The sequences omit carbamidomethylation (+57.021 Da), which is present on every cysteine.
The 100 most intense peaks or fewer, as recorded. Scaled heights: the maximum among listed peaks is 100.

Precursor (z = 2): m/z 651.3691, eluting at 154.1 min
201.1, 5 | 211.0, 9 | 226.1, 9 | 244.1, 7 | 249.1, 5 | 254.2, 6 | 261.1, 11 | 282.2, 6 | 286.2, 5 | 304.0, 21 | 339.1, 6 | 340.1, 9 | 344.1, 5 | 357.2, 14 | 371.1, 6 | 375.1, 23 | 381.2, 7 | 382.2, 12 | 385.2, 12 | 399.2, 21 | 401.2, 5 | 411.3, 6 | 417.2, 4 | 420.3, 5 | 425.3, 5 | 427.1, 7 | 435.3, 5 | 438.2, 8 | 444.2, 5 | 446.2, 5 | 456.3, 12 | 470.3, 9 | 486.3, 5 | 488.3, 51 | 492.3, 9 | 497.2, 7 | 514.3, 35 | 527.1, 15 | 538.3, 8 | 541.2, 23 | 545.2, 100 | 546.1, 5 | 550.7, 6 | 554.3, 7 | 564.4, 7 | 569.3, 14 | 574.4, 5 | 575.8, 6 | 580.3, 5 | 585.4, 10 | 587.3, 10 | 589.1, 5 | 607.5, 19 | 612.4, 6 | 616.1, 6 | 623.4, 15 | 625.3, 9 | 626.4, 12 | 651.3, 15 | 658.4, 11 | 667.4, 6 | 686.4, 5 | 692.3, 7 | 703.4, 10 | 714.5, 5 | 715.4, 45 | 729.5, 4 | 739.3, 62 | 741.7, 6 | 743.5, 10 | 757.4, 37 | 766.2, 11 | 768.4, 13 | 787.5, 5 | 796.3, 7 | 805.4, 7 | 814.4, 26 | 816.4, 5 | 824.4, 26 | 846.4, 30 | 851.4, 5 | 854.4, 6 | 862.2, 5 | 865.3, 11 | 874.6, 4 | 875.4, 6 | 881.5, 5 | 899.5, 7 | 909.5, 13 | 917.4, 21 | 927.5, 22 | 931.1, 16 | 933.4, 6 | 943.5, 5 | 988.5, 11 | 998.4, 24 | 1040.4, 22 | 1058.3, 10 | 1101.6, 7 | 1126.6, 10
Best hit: VTLAAMAVGIAER
Chance of being right: 0.99
Mods: none; Theoretical neutral mass: 1300.7173 Da; Bond coverage: 10 of 12; Source protein: Isobutyryl-CoA dehydrogenase, mitochondrial (CGC20_32915, A0A3S7X0K3); Residues: 272-284
Assignments: 545.2 is y5; 488.3 is y4; 715.4 is y7; 757.4 is b8; 846.4 is y8; 814.4 is b9; 998.4 is b11; 375.1 is y3; 927.5 is b10; 917.4 is y9; 304.0 is y2; 569.3 is b6-H2O; 357.2 is a4; 909.5 is b10-H2O; 385.2 is b4; 456.3 is b5; 658.4 is b7; 988.5 is y10; 587.3 is b6; 438.2 is b5-H2O; 1101.6 is y11; 546.1 is y5 M+1; 201.1 is b2

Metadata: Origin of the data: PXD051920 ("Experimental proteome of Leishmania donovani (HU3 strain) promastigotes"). Sample from Leishmania donovani. The sample: strain: HU3; material: promastigote cells; time: mid-logarithmic growth phase; medium: RPMI with 10% fetal bovine serum and hemin. Peptides were produced with trypsin as the protease. Note that the instrument was LTQ Orbitrap Velos. Fragment tolerance: 0.5 m/z.